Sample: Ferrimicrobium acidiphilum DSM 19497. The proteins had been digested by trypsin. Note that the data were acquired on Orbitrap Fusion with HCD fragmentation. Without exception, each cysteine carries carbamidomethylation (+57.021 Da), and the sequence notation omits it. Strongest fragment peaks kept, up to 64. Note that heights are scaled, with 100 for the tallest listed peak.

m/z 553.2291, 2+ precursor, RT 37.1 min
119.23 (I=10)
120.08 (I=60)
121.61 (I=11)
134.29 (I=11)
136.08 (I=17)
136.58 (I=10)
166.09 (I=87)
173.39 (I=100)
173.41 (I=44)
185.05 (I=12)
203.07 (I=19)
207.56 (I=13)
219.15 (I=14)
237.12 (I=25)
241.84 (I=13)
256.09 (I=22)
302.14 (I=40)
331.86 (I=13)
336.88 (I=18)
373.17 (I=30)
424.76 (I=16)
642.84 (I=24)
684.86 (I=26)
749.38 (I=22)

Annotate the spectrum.
y1 +F 166.09, y2 +A 237.12, b2 +SD 203.07, b3 +V 302.14, b4 +A 373.17, b2-H2O 185.05, imm(F) 120.08, imm(Y) 136.08

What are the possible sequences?
SDVAMYDSAF
Estimated probability: 99%

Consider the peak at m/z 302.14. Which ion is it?
m/z 302.14 is due to b3, that is, the first 3 residues (SDV), charge 1+.